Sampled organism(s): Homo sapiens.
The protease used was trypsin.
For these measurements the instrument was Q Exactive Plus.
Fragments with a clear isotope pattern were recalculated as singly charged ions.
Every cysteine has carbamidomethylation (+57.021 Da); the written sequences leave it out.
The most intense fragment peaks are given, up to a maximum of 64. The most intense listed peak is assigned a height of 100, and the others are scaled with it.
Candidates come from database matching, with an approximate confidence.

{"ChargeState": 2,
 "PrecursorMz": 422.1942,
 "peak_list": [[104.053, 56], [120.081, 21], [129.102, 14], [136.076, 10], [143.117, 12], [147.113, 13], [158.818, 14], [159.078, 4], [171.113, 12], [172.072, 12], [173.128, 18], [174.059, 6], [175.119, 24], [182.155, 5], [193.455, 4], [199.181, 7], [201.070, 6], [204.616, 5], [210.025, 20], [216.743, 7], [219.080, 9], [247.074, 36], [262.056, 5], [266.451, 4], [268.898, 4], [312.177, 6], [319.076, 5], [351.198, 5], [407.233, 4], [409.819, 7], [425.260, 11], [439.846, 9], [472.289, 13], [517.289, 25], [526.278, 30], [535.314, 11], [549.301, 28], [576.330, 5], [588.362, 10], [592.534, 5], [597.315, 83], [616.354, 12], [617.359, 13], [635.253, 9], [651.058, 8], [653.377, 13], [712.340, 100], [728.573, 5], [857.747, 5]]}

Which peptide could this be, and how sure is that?
MDAGFFR (fairly confident)

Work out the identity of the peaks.
175.12 = y1, 526.28 = y4, 597.32 = y5, 712.34 = y6, 247.07 = b2, 219.08 = a2, 104.05 = imm. M, 120.08 = imm. F

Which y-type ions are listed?
y1, y4, y5 and y6.

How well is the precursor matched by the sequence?
Taking 422.1945 as the calculated m/z, the error equals -0.8 ppm.

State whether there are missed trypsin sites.
The peptide contains none.

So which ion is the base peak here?
Peak m/z 712.340 -> y6: the last 6 residues (DAGFFR), charge 1+.